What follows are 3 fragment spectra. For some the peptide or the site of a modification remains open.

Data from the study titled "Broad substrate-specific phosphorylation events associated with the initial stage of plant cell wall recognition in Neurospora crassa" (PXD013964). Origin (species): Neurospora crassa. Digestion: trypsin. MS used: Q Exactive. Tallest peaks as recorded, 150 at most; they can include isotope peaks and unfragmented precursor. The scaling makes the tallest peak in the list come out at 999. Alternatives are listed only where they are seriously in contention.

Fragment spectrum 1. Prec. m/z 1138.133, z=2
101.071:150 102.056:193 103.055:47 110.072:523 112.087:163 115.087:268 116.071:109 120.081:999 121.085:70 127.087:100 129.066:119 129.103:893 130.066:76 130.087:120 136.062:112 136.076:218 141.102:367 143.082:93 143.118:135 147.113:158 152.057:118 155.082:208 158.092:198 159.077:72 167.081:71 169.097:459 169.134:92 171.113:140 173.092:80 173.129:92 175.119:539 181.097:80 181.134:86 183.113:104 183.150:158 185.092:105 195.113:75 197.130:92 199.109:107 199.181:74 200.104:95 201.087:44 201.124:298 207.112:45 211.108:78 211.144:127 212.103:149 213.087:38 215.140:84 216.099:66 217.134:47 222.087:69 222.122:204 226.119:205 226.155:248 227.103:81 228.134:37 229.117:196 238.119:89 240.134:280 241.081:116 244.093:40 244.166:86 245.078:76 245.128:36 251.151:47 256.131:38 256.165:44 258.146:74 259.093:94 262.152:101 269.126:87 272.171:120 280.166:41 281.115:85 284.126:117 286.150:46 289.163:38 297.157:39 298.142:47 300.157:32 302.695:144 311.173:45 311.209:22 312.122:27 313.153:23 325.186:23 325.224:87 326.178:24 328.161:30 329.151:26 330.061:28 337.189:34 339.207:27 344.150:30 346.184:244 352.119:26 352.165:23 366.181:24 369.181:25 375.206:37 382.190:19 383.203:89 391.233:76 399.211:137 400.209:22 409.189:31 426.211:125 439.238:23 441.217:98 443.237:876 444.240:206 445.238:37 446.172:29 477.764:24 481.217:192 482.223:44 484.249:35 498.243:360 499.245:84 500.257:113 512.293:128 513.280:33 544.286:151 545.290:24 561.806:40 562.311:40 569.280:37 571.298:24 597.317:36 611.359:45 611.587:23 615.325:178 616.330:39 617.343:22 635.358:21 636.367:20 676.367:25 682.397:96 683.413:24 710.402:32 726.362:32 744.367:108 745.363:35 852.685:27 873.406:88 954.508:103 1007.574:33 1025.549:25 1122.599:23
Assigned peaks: -
What it could be: none found

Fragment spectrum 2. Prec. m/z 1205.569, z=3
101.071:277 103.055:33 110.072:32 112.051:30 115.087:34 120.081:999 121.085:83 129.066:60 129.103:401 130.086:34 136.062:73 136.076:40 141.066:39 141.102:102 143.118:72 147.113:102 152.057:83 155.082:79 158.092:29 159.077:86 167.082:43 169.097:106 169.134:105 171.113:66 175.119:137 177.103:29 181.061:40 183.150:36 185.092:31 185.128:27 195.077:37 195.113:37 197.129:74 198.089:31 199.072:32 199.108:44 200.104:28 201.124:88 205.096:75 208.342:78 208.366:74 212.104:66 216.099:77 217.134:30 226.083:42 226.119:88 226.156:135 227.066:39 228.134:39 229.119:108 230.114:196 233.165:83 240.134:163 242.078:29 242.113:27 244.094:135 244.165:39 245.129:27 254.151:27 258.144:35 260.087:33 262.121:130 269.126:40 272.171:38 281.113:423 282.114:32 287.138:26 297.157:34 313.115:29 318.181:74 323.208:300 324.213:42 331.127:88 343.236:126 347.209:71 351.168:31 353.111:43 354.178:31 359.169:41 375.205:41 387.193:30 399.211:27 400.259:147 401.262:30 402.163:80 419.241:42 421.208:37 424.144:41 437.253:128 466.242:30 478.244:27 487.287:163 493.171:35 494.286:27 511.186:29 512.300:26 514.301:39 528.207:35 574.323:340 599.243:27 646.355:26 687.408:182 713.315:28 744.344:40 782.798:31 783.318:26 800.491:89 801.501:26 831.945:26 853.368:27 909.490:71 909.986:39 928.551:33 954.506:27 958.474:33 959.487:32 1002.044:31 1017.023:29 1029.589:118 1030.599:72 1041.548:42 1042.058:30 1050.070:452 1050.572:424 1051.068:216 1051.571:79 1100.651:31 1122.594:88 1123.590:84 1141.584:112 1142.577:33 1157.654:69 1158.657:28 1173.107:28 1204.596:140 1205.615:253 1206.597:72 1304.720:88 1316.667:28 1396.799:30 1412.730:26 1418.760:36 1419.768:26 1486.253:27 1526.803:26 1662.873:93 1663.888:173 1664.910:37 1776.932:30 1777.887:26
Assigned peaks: -
What it could be: unknown

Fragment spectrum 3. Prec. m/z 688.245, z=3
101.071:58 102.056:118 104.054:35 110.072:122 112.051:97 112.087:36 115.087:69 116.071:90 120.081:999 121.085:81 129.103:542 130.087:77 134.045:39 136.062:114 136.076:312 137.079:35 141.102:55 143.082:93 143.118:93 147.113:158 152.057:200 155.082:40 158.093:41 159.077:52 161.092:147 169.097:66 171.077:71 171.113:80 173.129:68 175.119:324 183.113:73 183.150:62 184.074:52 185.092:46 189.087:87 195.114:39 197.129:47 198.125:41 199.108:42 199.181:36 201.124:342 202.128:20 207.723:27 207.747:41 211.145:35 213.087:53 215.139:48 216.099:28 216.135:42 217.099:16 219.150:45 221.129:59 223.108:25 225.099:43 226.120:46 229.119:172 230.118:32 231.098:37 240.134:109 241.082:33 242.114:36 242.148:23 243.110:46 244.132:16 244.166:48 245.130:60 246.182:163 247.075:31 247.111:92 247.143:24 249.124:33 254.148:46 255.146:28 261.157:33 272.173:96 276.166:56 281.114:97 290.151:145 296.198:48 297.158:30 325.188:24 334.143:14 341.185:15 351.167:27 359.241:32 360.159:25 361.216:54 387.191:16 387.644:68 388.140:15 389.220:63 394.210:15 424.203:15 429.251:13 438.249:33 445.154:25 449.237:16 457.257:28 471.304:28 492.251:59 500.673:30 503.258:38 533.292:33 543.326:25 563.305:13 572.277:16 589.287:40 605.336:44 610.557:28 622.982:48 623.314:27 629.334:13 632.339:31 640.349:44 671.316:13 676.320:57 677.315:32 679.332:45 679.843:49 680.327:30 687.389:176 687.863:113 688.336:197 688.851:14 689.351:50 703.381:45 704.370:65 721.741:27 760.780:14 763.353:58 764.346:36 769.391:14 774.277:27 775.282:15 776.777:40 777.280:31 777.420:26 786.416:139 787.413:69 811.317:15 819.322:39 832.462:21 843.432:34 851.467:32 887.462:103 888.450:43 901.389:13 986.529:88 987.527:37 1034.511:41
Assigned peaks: -
What it could be: unknown